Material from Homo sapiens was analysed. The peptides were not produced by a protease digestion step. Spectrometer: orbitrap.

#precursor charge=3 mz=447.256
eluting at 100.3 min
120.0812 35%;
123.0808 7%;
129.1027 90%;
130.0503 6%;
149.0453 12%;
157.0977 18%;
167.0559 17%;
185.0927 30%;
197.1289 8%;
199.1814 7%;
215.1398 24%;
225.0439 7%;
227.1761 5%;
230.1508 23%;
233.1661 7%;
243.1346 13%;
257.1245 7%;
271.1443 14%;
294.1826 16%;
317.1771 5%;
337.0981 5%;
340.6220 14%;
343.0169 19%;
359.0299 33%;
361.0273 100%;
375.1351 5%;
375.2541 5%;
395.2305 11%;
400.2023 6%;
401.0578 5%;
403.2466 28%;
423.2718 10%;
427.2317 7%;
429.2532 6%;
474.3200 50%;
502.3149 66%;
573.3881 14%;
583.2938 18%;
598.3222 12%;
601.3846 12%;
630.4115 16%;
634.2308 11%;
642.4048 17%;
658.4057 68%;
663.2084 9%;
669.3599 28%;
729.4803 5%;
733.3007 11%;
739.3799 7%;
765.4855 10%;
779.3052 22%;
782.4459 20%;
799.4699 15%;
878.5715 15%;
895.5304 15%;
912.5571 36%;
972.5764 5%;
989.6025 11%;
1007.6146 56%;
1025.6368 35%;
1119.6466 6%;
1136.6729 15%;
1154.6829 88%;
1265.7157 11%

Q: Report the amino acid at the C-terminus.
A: F = phenylalanine.

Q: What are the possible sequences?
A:
* RVFVVGVGMTKF 0.99

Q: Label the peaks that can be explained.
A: 120.08 Imm-F, 294.18 y(2), 375.25 a(3), 395.23 y(3), 403.25 b(3), 474.32 a(4), 502.31 b(4), 573.39 a(5), 583.29 y(5), 601.38 b(5), 630.41 a(6), 658.41 b(6), 739.38 y(7)

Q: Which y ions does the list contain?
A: y2, y3, y5 and y7.